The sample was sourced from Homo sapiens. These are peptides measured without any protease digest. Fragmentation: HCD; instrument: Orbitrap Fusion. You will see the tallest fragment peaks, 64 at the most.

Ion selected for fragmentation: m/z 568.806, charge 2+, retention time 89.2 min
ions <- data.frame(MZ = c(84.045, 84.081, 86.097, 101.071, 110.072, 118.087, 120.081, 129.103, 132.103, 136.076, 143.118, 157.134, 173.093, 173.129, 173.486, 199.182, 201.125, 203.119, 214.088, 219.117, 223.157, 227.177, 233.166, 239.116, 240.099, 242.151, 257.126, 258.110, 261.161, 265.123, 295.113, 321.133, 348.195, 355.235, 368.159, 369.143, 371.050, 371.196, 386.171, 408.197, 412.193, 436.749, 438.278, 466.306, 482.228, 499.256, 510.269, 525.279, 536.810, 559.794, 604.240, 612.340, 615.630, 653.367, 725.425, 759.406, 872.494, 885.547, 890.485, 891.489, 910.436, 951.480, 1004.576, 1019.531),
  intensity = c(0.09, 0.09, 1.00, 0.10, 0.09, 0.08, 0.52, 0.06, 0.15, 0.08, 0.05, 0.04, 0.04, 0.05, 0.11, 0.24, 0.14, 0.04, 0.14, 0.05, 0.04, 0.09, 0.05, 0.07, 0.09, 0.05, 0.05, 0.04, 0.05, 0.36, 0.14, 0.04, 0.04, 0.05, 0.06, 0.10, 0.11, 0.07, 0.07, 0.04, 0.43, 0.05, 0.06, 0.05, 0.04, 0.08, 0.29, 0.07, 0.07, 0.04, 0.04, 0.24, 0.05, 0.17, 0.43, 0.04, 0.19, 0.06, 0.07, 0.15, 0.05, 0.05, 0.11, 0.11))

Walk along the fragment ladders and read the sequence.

With a charge of 2+, the precursor at m/z 568.806 amounts to 1135.597 Da as a neutral molecule.

The y series is read from the C-terminus and starts from water plus a proton (19.018):
y1 118.087: +99.069 = V
y2 265.123: +147.036 = M(+15.99)
y3 412.193: +147.070 = F
y4 525.279: +113.086 = L/I
y? 910.436: +385.157 = residues not identified by this step
Subtract the last y ion from the whole peptide (MH+): 226.17 = maybe L/I + L/I

b fragments, read from the N-terminus, starting with one proton (1.007):
b2 227.177: +226.170 = maybe L/I + L/I
b3 355.235: +128.058 = Q
b5 612.340: +257.105 = a mass that would fit A + W, or E + Q
b6 725.425: +113.085 = L/I
b7 872.494: +147.069 = F
b8 1019.531: +147.037 = M(+15.99)
Last b ion to whole peptide (MH+, less water): 99.06 = V

From these steps alone: [226.170 Da]Q[257.105 Da]LFM(+15.99)V. Read L as L or I.

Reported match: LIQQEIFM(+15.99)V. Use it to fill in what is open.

- LI: calculated 226.168, observed 226.170
- QE: calculated 257.101, observed 257.105
Whole peptide: calculated 1135.595 Da, measured 1135.597.

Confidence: 99%
Assignments:
mz,ion
86.097,immonium L/I
120.081,immonium F
725.425,b6
412.193,y3
265.123,y2
199.182,a2
612.340,b5
872.494,b7
295.113,int(FM(+15.99))
201.125,y2-CH4SO
1019.531,b8
101.071,immonium Q
227.177,b2
84.045,immonium E-H2O
240.099,int(QE-H2O)
118.087,y1
499.256,int(IQQE)
525.279,y4
371.196,int(QEI)
386.171,int(QQE)
536.810,parent-CH4SO 2+
368.159,int(QQE-H2O)
355.235,b3
233.166,int(IF-CO)
257.126,int(QQ)
910.436,y7
242.151,int(IQ)
261.161,int(IF)
408.197,int(IFM(+15.99))
348.195,y3-CH4SO
258.110,int(QE)